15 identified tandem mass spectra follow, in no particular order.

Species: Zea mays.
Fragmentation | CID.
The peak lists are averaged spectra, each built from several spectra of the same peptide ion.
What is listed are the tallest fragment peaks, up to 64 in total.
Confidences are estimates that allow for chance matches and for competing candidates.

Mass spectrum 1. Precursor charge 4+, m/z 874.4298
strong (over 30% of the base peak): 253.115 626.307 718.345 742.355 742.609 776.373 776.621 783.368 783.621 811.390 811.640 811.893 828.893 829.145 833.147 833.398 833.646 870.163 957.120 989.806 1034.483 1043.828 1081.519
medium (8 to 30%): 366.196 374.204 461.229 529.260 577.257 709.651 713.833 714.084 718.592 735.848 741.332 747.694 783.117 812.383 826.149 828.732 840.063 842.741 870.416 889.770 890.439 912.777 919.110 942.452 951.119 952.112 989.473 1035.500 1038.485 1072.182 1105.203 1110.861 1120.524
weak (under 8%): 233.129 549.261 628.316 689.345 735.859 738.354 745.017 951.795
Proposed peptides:
#1 LYVTIHTDHEGGNVSAHTGHLVGSALSDPYLSF - strong, 90%
Peak annotations: 253.12 = y2, 366.20 = y3, 374.20 = int. PYL, 461.23 = int. PYLS, 529.26 = y4, 626.31 = y5, 709.65 = b20³⁺, 741.33 = y6, 812.38 = b15²⁺, 870.16 = parent-NH3⁴⁺, 870.42 = parent-NH3⁴⁺ 13C, 889.77 = b26³⁺, 957.12 = b28³⁺, 989.47 = b29³⁺, 989.81 = b29³⁺ 13C, 1043.83 = b30³⁺, 1081.52 = b31³⁺, 1120.52 = b21²⁺

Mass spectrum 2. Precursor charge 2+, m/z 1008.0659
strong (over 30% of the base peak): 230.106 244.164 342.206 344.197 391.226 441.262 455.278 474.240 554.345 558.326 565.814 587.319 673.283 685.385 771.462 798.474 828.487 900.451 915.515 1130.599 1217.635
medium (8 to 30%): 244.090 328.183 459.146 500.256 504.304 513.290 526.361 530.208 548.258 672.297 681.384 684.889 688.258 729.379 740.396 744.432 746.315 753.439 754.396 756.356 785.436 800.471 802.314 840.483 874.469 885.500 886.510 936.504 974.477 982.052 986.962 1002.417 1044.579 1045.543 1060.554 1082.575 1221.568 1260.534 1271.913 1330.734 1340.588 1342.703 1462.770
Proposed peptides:
#1 LVEVLMISSQSGPGLLFPK - very strong, 99%
Peak annotations: 244.16 = y2, 328.18 = int. VEV, 342.21 = b3, 344.20 = int. VLM, 391.23 = y3, 441.26 = b4, 504.30 = y4, 513.29 = y10-H2O²⁺, 554.35 = b5, 565.81 = y11²⁺, 685.39 = b6, 771.46 = y7, 798.47 = b7, 828.49 = y8, 885.50 = b8, 915.52 = y9, 1082.58 = b10-H2O, 1130.60 = y11, 1217.64 = y12, 1330.73 = y13

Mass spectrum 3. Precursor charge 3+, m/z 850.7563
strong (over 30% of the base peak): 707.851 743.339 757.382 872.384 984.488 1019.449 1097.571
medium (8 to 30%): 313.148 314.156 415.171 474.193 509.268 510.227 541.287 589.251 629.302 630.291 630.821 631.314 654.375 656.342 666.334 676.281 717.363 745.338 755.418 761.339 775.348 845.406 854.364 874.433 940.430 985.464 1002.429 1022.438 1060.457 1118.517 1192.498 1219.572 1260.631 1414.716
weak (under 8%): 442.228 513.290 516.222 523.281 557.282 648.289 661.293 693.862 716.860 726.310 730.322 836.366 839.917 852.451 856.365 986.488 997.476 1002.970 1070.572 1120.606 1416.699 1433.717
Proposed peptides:
#1 LGVGDVITGGDLYATVFENTLMQH - very strong, 99%
Peak annotations: 415.17 = y3, 442.23 = b5, 510.23 = y8²⁺, 513.29 = a6, 523.28 = b6-H2O, 541.29 = b6, 629.30 = y5, 654.38 = b7, 726.31 = y6-NH3, 743.34 = y6, 755.42 = b8, 854.36 = y7-H2O, 872.38 = y7, 984.49 = b11, 1002.43 = y8-NH3, 1019.45 = y8, 1097.57 = b12, 1118.52 = y9, 1219.57 = y10, 1260.63 = b13, 1414.72 = b15-H2O

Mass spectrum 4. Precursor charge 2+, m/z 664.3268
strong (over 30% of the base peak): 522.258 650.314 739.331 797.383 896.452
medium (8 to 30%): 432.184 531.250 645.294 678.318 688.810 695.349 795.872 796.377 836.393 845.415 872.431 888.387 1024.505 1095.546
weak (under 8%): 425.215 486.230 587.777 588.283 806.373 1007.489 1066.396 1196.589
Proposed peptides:
#1 MTAQVFQPSYR - very strong, 99%
Peak annotations: 432.18 = b4, 522.26 = y4, 531.25 = b5, 650.31 = y5, 678.32 = b6, 797.38 = y6, 806.37 = b7, 896.45 = y7, 1007.49 = y8-NH3, 1024.51 = y8, 1095.55 = y9, 1196.59 = y10

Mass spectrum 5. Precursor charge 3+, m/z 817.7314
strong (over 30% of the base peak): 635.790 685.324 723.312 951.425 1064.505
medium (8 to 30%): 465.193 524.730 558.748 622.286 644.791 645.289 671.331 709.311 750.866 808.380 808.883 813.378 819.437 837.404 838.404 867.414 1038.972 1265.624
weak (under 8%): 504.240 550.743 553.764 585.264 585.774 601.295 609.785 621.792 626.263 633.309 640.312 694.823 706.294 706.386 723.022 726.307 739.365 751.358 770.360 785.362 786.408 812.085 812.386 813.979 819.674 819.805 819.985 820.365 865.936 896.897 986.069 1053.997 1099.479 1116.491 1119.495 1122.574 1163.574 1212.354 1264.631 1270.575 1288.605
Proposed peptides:
#1 LHAVVDAC(cam)YSATVLDLPYQC(cam)R - strong, 90%
Peak annotations: 558.75 = b10²⁺, 585.26 = b11-H2O²⁺, 585.77 = b11-H2O²⁺ 13C, 626.26 = y4, 635.79 = b12-H2O²⁺, 644.79 = b12²⁺, 645.29 = b12²⁺ 13C, 685.32 = b13-H2O²⁺, 706.29 = y5-NH3, 706.39 = b7, 723.31 = y5, 750.87 = b14²⁺, 751.36 = b14²⁺ 13C, 808.38 = b15²⁺, 808.88 = b15²⁺ 13C, 951.43 = y7, 1064.51 = y8, 1116.49 = b10, 1163.57 = y9, 1264.63 = y10, 1265.62 = y10 13C, 1270.58 = b12-H2O, 1288.61 = b12

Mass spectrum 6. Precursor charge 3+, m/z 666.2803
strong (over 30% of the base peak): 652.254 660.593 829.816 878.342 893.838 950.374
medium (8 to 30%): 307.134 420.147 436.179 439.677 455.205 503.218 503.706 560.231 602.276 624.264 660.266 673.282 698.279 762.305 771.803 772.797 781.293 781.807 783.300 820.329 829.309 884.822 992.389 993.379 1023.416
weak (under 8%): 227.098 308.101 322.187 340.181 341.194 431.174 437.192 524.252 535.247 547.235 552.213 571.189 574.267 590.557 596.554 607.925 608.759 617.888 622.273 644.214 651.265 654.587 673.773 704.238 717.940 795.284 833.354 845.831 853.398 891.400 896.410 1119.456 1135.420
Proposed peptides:
#1 PLEDFC(cam)KDNPETDEC(cam)K - very strong, 99%
Peak annotations: 227.10 = int. PE, 307.13 = y2, 308.10 = int. FC(cam), 340.18 = b3, 431.17 = y7-NH3²⁺, 436.18 = y3, 437.19 = b4-H2O, 439.68 = y7²⁺, 455.21 = b4, 503.22 = b8²⁺, 560.23 = b9²⁺, 602.28 = b5, 608.76 = b10²⁺, 652.25 = y5, 660.27 = parent-H2O³⁺, 660.59 = parent-NH3³⁺, 673.28 = b11²⁺, 673.77 = b11²⁺ 13C, 698.28 = y11²⁺, 762.31 = b6, 771.80 = y12²⁺, 772.80 = b13-NH3²⁺, 781.29 = y6, 820.33 = y13-H2O²⁺, 829.31 = y13²⁺, 829.82 = y13²⁺ 13C, 845.83 = b14²⁺, 878.34 = y7, 884.82 = y14-H2O²⁺, 893.84 = y14²⁺, 950.37 = y15²⁺, 992.39 = y8, 993.38 = y8 13C, 1119.46 = b9

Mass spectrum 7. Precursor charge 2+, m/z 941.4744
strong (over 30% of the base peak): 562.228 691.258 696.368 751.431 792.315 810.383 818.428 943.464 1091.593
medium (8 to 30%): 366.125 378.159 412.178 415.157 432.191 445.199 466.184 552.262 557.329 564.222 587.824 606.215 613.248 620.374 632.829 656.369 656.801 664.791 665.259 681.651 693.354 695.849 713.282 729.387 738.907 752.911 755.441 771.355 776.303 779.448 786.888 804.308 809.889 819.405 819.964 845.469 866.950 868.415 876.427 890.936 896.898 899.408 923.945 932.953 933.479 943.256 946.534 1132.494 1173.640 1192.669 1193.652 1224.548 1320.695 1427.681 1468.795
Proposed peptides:
#1 MDPAFETPNKPPPTLLN - strong, 90%
Peak annotations: 378.16 = int. FET, 415.16 = b4, 445.20 = int. PAFE, 557.33 = y5, 562.23 = b5, 587.82 = y11-NH3²⁺, 691.26 = b6, 751.43 = y7, 792.32 = b7, 809.89 = b15-H2O²⁺, 810.38 = b15-NH3²⁺, 818.43 = y15²⁺, 932.95 = parent-NH3²⁺, 1173.64 = y11-H2O, 1320.70 = y12

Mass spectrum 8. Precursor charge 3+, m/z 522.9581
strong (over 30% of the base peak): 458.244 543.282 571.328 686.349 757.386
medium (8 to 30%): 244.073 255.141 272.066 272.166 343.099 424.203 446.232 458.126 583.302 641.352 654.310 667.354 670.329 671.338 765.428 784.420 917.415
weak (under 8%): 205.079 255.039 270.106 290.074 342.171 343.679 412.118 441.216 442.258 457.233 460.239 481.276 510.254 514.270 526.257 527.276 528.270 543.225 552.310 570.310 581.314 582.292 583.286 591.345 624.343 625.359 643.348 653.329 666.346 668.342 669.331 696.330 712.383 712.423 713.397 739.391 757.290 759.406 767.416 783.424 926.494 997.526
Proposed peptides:
#1 LSAAVQAAAIQPSSPR - very strong, 99%
Peak annotations: 255.14 = y2-NH3, 342.17 = y3-NH3, 442.26 = b5, 446.23 = y4, 526.26 = y5-NH3, 543.28 = y5, 552.31 = b6-H2O, 570.31 = b6, 641.35 = b7, 653.33 = y6-H2O, 654.31 = y6-NH3, 671.34 = y6, 712.38 = b8, 783.42 = b9, 784.42 = y7, 926.49 = y9, 997.53 = y10

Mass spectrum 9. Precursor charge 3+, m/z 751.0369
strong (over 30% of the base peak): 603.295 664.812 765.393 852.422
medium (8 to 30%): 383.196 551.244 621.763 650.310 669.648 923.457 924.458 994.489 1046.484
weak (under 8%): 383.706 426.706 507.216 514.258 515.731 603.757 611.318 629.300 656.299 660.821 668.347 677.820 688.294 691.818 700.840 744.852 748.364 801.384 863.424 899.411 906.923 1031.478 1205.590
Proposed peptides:
#1 LNPNPNPNANPNAASPGPNPGAR - strong, 90%
Peak annotations: 383.20 = y8²⁺, 426.71 = y9²⁺, 514.26 = y5, 603.30 = y13²⁺, 611.32 = y6, 650.31 = b6, 668.35 = y7, 748.36 = y8-NH3, 765.39 = y8, 801.38 = y17²⁺, 852.42 = y9, 906.92 = y19²⁺, 923.46 = y10, 994.49 = y11, 1046.48 = b10, 1205.59 = y13

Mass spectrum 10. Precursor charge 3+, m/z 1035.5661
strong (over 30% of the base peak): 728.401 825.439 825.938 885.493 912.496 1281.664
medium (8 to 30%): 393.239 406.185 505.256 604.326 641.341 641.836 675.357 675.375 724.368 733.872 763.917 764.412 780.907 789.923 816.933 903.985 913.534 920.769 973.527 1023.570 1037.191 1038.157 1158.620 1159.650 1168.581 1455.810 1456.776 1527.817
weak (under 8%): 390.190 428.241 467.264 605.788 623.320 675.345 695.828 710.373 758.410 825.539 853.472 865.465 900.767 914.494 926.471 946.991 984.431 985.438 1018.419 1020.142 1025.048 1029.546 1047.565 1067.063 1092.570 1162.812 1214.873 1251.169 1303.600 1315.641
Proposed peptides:
#1 NISVSHTVSSGVLPSLAPSIVSSPIAVVSDGK - strong, 90%
Peak annotations: 406.19 = y4, 505.26 = y5, 604.33 = y6, 641.34 = b13²⁺, 641.84 = b13²⁺ 13C, 675.38 = y7, 724.37 = b15-H2O²⁺, 728.40 = y15²⁺, 763.92 = y16²⁺, 764.41 = y16²⁺ 13C, 780.91 = b16-H2O²⁺, 789.92 = b16²⁺, 816.93 = b17-NH3²⁺, 825.44 = b17²⁺, 825.94 = b17²⁺ 13C, 865.47 = b18-NH3²⁺, 885.49 = y9, 903.99 = y19-NH3²⁺, 912.50 = y19²⁺, 1023.57 = b21²⁺, 1029.55 = parent-H2O³⁺, 1067.06 = b22²⁺, 1158.62 = y12, 1168.58 = b12, 1251.17 = b26²⁺, 1281.66 = b13, 1455.81 = y15

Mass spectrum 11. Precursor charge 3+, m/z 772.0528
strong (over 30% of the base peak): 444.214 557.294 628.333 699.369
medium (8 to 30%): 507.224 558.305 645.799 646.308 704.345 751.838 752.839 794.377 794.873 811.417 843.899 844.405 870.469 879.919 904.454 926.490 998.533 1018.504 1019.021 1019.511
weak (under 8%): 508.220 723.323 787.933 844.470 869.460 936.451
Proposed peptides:
#1 MFDLWTLHSWAGGLAAIPDGR - very strong, 99%
Peak annotations: 444.21 = y4, 507.22 = b4, 508.22 = b4 13C, 557.29 = y5, 558.31 = y5 13C, 628.33 = y6, 699.37 = y7, 704.35 = y14²⁺, 723.32 = b12²⁺, 751.84 = b13²⁺, 811.42 = y16²⁺, 843.90 = b15²⁺, 844.41 = b15²⁺ 13C, 869.46 = y9, 904.45 = y17²⁺, 926.49 = y10, 1018.50 = y19²⁺, 1019.02 = y19²⁺ 13C, 1019.51 = y19²⁺ 13C2

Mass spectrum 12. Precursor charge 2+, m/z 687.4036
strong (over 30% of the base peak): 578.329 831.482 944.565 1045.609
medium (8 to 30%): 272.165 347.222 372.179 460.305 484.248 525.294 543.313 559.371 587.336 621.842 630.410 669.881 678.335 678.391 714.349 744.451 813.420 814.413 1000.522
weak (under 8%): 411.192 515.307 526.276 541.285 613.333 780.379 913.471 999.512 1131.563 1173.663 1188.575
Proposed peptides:
#1 LSQTLSNAVLLSK - very strong, 99%
Peak annotations: 347.22 = y3, 372.18 = int. SNAV, 460.31 = y4, 525.29 = b5-H2O, 526.28 = b5-NH3, 559.37 = y5, 578.33 = y11-H2O²⁺, 587.34 = y11²⁺, 621.84 = y12-H2O²⁺, 630.41 = y6, 678.39 = parent-H2O²⁺, 744.45 = y7, 831.48 = y8, 944.57 = y9, 1045.61 = y10, 1173.66 = y11

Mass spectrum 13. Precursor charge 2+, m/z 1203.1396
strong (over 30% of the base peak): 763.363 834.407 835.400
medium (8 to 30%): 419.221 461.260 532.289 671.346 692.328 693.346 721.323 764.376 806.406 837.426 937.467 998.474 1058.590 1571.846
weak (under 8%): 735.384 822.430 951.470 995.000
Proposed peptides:
#1 LYAAIC(cam)AAPAMTLGTWGLLNGLK - strong, 90%
Peak annotations: 419.22 = b4, 692.33 = b6, 763.36 = b7, 764.38 = b7 13C, 806.41 = a8, 834.41 = b8, 835.40 = b8 13C, 937.47 = y18²⁺, 1058.59 = y10, 1571.85 = y15

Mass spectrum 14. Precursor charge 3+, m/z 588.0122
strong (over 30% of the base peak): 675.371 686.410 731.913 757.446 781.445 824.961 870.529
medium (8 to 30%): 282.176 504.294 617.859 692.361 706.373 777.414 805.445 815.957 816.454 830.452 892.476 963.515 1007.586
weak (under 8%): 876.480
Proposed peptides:
#1 LSVIDNIHLAPTLLSR - very strong, 99%
Peak annotations: 282.18 = b3-H2O, 504.29 = y9²⁺, 617.86 = y11²⁺, 675.37 = y12²⁺, 686.41 = y6, 731.91 = y13²⁺, 757.45 = y7, 781.45 = y14²⁺, 815.96 = y15-H2O²⁺, 816.45 = y15-NH3²⁺, 824.96 = y15²⁺, 870.53 = y8, 892.48 = b8, 1007.59 = y9

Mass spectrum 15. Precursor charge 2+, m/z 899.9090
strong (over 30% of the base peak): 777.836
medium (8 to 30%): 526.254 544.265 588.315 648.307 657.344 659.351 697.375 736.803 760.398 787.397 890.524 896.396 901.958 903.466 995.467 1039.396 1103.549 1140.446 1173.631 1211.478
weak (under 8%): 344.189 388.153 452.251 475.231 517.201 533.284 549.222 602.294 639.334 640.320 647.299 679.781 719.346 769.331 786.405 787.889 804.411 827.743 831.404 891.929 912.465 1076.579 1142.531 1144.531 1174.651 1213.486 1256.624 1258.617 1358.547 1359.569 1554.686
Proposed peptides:
#1 MLPVFATC(cam)C(cam)ADMINR - very strong, 99%
Peak annotations: 344.19 = int. PVF, 533.28 = y4, 588.32 = b5, 648.31 = y5, 659.35 = b6, 679.78 = y11²⁺, 719.35 = y6, 760.40 = b7, 769.33 = y13-NH3²⁺, 777.84 = y13²⁺, 1039.40 = y8, 1140.45 = y9, 1211.48 = y10, 1358.55 = y11, 1359.57 = y11 13C, 1554.69 = y13